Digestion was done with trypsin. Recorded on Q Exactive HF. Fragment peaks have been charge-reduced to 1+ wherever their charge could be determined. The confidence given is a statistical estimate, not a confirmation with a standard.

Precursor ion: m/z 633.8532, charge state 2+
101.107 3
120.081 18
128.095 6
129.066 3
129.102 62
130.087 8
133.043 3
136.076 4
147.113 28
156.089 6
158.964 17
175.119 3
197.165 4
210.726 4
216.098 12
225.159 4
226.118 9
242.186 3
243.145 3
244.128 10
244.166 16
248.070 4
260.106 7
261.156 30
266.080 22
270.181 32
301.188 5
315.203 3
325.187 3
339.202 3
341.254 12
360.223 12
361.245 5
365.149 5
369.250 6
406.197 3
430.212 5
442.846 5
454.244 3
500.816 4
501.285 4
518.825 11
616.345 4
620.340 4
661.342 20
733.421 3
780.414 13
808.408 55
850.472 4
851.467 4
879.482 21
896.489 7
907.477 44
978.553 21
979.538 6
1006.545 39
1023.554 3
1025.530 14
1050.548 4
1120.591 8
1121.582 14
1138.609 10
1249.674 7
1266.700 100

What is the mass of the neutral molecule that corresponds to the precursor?
A neutral mass of 1265.692 Da follows from (m/z − 1.00728) × 2.

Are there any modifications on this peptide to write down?
No, none to report.

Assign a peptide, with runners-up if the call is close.
1. RVSFGNFVVNK (almost certain, 99%)

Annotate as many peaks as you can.
  101.107 K immonium
  120.081 F immonium
  129.102 y1-H2O
  130.087 y1-NH3
  147.113 y1
  243.145 y2-H2O
  244.128 y2-NH3
  261.156 y2
  360.223 y3
  454.244 b8++
  661.342 b6
  780.414 a7
  808.408 b7
  879.482 a8
  907.477 b8
  978.553 a9
  1006.545 b9
  1120.591 b10
  1266.700 prec